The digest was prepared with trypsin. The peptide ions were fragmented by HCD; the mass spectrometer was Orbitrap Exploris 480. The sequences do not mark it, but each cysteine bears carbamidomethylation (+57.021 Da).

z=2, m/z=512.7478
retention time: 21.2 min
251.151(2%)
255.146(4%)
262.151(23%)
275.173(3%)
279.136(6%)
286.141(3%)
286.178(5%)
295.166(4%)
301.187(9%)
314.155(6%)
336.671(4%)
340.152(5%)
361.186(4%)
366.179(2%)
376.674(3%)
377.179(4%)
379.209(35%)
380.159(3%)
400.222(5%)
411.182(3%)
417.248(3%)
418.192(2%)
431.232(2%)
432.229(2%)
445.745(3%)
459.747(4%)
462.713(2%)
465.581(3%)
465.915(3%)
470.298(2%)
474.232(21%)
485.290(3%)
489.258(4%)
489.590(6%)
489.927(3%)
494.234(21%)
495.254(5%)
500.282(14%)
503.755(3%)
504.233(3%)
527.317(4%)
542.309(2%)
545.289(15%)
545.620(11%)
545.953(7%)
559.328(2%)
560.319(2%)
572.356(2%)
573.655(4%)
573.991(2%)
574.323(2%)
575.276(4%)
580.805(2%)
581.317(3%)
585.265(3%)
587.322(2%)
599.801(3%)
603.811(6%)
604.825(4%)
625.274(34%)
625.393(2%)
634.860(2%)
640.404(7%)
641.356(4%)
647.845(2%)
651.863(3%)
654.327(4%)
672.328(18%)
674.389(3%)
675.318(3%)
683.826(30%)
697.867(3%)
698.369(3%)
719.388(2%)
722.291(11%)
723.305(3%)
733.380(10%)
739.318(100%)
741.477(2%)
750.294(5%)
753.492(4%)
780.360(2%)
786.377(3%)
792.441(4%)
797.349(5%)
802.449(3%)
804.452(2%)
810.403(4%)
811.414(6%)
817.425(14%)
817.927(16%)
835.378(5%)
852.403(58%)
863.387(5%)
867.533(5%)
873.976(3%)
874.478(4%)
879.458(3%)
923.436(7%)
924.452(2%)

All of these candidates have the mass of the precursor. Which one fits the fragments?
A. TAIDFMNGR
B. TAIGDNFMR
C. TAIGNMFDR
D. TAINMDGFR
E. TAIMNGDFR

The answer is D, TAINMDGFR.

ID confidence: very strong
Labelled peaks: b3 at 286.178, y3 at 379.209, b4 at 400.222, y7-NH3^2 at 418.192, y4 at 494.234, p-NH3^2 at 504.233, y5 at 625.274, y6-NH3 at 722.291, y6 at 739.318, y7-NH3 at 835.378, y7 at 852.403, y8 at 923.436